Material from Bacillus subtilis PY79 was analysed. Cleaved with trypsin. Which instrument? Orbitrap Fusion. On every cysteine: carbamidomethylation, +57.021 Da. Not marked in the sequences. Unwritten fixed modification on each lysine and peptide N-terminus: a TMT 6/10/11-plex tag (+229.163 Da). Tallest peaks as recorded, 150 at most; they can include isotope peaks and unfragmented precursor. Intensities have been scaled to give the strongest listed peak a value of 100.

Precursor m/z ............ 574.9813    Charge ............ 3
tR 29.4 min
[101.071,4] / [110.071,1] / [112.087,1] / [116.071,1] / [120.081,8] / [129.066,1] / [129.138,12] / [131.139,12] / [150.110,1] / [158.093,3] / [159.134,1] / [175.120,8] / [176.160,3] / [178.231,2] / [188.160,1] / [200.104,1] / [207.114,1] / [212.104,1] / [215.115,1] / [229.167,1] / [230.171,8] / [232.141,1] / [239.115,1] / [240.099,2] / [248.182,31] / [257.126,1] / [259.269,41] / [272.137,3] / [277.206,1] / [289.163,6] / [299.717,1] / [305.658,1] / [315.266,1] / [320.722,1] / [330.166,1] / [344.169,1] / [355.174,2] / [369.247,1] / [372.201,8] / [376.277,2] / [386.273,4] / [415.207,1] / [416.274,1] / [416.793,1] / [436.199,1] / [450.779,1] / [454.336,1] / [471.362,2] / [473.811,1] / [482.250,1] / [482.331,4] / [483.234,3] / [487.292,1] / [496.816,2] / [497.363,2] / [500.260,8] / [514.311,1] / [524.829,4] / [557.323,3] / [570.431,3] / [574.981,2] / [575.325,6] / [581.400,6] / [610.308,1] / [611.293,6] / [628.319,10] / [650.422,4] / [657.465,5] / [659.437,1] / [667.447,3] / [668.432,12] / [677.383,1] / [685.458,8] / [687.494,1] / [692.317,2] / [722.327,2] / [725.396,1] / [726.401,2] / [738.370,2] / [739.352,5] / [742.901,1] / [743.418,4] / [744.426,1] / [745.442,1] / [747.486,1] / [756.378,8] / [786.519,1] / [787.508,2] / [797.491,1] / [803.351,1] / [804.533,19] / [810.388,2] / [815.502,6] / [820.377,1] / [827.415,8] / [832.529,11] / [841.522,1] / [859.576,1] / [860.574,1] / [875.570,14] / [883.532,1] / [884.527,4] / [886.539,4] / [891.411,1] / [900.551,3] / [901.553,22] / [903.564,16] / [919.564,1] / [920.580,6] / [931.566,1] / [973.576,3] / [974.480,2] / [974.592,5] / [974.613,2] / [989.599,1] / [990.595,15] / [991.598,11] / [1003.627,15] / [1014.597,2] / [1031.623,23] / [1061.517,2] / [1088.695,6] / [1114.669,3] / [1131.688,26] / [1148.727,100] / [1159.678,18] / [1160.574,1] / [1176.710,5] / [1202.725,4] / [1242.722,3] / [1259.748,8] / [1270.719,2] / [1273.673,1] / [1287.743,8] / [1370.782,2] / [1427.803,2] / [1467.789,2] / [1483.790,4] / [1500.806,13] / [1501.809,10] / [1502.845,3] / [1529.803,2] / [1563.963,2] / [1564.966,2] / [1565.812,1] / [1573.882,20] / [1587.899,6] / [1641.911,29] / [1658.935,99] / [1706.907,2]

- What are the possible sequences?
  RLVSFAQQQM[Oxidation]GGR [0.99]

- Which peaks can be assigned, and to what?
  a8 1131.688, b7 1031.623, a5 804.533, b8 1159.678, b6 903.564, a7 1003.627, a6 875.570, reporter 131.139, reporter 129.138, b4-NH3 668.432, b5 832.529, y6-CH4SO 628.319, y4-CH4SO 372.201, y5-CH4SO 500.260, intact tag 230.171, y8-CH4SO 827.415, imm F 120.081, y1 175.120, b9 1287.743, a9 1259.748, b4 685.458, y7-CH4SO 756.378, b5-NH3 815.502, y3 289.163, b3-NH3 581.400, a4 657.465, b6-NH3 886.539, b1 386.273, b2-NH3 482.331, imm Q 101.071, y1-NH3 158.093, b4-H2O 667.447, y3-NH3 272.137, a3 570.431, b9-NH3 1270.719, p^3 574.981, a2 471.362, b7-NH3 1014.597, b11-CH4SO 1427.803, y10-CH4SO 1061.517, b10-CH4SO 1370.782, y6 692.317, y9-CH4SO 974.480, imm R-NH3 112.087, y2-NH3 215.115, y2 232.141, y12-CH4SO 1273.673, y4 436.199, b3^2 299.717, y8 891.411, y7-NH3 803.351, y7 820.377

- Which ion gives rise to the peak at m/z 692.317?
  m/z 692.317 represents y6, namely the last 6 residues (QQMGGR), charge 1+.

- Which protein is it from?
  Small, acid-soluble spore protein B (sspB, P04832), residues 53 to 65.